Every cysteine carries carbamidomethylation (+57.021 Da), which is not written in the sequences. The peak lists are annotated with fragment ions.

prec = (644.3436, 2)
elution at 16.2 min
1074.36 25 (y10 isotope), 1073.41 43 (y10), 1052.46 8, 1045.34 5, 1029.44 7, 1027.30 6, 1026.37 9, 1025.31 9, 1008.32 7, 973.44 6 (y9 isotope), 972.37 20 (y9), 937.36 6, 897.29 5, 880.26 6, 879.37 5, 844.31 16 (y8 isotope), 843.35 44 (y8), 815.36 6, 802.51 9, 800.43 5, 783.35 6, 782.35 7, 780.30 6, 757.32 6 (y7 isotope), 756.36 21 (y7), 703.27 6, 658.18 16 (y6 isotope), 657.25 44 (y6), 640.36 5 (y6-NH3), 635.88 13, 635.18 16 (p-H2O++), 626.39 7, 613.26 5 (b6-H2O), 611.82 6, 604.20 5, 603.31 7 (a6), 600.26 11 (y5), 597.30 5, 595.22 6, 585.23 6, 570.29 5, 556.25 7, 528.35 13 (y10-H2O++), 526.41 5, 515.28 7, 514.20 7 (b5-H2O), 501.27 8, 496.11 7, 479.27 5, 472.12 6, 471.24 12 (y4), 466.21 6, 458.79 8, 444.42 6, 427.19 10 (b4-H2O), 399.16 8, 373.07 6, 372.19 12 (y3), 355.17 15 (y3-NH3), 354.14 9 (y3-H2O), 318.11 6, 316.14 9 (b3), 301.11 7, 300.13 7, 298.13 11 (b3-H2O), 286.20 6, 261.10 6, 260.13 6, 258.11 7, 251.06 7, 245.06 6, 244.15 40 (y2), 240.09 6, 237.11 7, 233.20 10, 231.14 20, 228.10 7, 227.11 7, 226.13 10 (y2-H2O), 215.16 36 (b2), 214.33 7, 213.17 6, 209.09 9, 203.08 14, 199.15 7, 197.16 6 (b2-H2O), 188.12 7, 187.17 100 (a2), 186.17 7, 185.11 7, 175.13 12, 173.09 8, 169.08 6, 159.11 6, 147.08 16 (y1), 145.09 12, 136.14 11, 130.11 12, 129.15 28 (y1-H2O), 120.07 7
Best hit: TLTESVGEVQPK
Assignment confidence: 0.99
PTMs: none
Elemental formula: C55H94N14O21
Precursor mass error: +0.7 ppm
Bonds covered: 10 of 11
Observed mass: 1286.673 Da
Order not fixed by the main ion series: T1-L2

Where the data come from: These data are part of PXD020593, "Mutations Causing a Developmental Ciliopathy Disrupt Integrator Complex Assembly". The study covers Drosophila melanogaster and Homo sapiens. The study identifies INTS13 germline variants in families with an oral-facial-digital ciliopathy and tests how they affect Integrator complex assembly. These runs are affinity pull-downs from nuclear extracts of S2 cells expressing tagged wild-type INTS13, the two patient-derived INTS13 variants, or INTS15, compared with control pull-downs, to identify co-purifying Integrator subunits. Nuclear extracts, anti-FLAG agarose immunoprecipitation, S-Trap digestion with trypsin; nanoLC-MS/MS on C18 PepMap column, Orbitrap Fusion, positive mode top-speed DDA with ion-trap CID MS/MS, label free. Enzymatic digestion was performed using trypsin. Data were collected on Orbitrap Fusion. Fragments were measured at unit resolution, so match them within 0.5 m/z.